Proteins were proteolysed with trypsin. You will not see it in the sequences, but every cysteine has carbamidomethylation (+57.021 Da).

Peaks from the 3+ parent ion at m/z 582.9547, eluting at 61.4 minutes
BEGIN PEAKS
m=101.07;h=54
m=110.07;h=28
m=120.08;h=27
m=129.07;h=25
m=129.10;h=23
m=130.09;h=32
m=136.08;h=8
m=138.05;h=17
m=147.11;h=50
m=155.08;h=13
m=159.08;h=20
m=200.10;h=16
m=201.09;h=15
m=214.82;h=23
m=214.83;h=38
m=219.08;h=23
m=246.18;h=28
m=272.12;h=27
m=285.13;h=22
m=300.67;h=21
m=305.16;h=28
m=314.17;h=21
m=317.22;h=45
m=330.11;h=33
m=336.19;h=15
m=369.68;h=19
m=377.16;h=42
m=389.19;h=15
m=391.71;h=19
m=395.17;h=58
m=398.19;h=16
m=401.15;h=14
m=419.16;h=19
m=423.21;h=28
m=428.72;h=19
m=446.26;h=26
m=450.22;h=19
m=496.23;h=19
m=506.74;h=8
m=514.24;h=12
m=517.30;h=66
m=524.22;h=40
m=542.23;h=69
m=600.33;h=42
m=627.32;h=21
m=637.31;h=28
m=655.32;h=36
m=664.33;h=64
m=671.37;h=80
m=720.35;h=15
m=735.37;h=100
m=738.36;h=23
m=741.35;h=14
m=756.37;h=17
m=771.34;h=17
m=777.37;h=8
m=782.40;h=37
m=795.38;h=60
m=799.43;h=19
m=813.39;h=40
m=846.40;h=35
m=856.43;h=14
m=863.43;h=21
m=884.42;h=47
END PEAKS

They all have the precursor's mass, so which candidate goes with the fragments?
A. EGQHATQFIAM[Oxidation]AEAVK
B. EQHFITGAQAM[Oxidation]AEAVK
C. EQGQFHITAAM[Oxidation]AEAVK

Answer: B
Totals of matched b and y ions: 8 for A, 15 for B and 8 for C.

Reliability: 99%
Fragment annotation:
- y7, 735.37
- y7-CH4SO, 671.37
- b4, 542.23
- y5, 517.30
- y6, 664.33
- b7-H2O, 795.38
- b3, 395.17
- Imm-Q, 101.07
- y1, 147.11
- b8, 884.42
- y3, 317.22
- y6-CH4SO, 600.33
- b3-H2O, 377.16
- b4-H2O, 524.22
- b7, 813.39
- b5, 655.32
- y8-NH3, 846.40
- y1-NH3, 130.09
- Imm-H, 110.07
- y8-H2O++, 423.21
- y2, 246.18
- b5-H2O, 637.31
- Imm-F, 120.08
- internal AEA, 272.12
- y4, 446.26
- internal GA, 129.07
- b6-H2O, 738.36
- y1-H2O, 129.10
- internal AM[Oxidation], 219.08
- internal HF, 285.13
- y8, 863.43
- a5, 627.32
- internal TG, 159.08
- internal AM[Oxidation]AE, 419.16
- b6-H2O++, 369.68
- y8-CH4SO, 799.43
- b6, 756.37
- b7-H2O++, 398.19
- internal AQ, 200.10
- internal AE, 201.09
- a8, 856.43
- a4, 514.24
- b9++, 506.74